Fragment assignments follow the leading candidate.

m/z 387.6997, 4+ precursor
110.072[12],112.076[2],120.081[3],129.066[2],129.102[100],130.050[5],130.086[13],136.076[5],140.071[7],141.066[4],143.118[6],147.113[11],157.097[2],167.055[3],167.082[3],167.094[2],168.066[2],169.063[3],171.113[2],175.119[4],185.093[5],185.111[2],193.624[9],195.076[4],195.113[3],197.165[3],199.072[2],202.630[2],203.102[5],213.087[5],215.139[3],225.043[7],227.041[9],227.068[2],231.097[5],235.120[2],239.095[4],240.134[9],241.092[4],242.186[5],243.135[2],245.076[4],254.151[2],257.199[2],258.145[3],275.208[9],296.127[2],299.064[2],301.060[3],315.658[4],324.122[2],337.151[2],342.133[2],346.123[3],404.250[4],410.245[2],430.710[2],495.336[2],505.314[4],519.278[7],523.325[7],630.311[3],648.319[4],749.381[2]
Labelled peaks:
147.113	y1
275.208	y2
404.250	y3
202.630	y3 2+
519.278	y4
648.319	y5
129.102	y1-H2O
130.086	y1-NH3
257.199	y2-H2O
193.624	y3-H2O 2+
630.311	y5-H2O
315.658	y5-H2O 2+
169.063	b2-H2O
410.245	b4-H2O
523.325	b5-H2O
346.123	int TED
Interpretation: EGLKLEETEDEKK 99%
PTMs: none
Elemental formula: C65H110N16O27
Precursor error: -1.9 ppm
Matched intensity: 51%
Backbone bonds with an ion: 5 of 12
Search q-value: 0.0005

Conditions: Digestion: trypsin. Ion dissociation was performed by HCD.